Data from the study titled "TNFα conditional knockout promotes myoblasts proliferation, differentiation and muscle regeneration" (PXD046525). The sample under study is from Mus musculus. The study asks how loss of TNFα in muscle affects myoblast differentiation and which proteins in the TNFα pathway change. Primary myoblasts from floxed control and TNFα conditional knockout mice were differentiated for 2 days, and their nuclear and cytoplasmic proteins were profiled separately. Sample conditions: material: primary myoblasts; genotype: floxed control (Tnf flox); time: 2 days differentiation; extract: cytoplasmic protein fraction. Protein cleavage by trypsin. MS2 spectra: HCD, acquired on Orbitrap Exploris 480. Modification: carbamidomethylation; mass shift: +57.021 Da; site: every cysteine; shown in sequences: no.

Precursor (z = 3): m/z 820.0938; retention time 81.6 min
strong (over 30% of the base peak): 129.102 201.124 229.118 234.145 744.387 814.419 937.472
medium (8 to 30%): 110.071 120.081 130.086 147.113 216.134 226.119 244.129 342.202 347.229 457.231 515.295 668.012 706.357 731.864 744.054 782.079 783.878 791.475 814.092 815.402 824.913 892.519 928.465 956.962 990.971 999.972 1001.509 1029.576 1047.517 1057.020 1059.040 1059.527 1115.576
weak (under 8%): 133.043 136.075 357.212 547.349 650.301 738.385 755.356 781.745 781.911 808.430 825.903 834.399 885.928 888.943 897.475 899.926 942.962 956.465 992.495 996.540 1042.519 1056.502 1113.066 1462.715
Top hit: DILDKPQSVCCLHTMLSLLSK, firm, 99%
Modifications: only the fixed ones; Error: +6.7 ppm; Explained intensity: 88%; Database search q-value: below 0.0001; From protein: Rab3 GTPase-activating protein non-catalytic subunit (Rab3gap2, Q8BMG7); Organism: Mus musculus
Ions assigned: immonium H (110.07), y1-H2O (129.10), y1-NH3 (130.09), immonium C(cam) (133.04), y1 (147.11), a2 (201.12), y2-H2O (216.13), internal PQ (226.12), b2 (229.12), y2 (234.15), internal DK (244.13), b3 (342.20), y3 (347.23), internal LDK (357.21), b4 (457.23), y9++ (515.30), y5 (547.35), b11-NH3++ (650.30), y18+++ (706.36), y12++ (731.86), y19+++ (744.05), y19+++ 13C (744.39), y20+++ (781.75), y20+++ 13C (782.08), b13++ (783.88), y7 (791.48), p-H2O+++ (814.09), p-NH3+++ (814.42), y14++ (824.91), b14++ (834.40), y15++ (888.94), y8 (892.52), b8 (897.48), b15++ (899.93), y16-H2O++ (928.47), y16++ (937.47), b16++ (956.47), b16++ 13C (956.96), b17-H2O++ (990.97), y17-H2O++ (992.50), b9 (996.54), b17++ (999.97), y17++ (1001.51), y9 (1029.58), b18-H2O++ (1047.52), b18++ (1056.50), y18++ (1059.04), b19++ (1113.07), y19++ (1115.58), y12 (1462.72)